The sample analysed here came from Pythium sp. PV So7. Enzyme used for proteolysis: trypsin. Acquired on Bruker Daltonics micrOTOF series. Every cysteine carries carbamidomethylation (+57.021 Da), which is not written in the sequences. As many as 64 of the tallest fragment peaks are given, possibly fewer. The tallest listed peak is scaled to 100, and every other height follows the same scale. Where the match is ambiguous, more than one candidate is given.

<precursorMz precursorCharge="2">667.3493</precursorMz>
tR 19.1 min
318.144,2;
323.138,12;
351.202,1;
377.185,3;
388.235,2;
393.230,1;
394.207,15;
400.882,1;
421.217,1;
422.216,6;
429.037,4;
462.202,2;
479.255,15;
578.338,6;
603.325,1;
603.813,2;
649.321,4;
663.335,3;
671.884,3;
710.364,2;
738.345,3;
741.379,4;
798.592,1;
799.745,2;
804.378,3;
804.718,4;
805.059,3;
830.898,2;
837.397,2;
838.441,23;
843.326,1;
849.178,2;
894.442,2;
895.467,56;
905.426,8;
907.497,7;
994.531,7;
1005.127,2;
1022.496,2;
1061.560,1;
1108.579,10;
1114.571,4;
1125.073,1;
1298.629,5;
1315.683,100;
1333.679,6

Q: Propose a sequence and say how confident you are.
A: QPNVGPYVGAGFK (confident, 99%)

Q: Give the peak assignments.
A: {"int GPY": 318.14, "b3-NH3": 323.14, "y3": 351.20, "b4-H2O": 421.22, "y5": 479.26, "y6": 578.34, "y12++": 603.33, "b7-H2O": 738.35, "y7": 741.38, "y8": 838.44, "b9-H2O": 894.44, "y9": 895.47, "y10": 994.53, "b11-H2O": 1022.50, "y11": 1108.58, "p": 1333.68}

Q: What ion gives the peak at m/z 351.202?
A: m/z 351.202 corresponds to y3, i.e. the last 3 residues (GFK), charge 1+.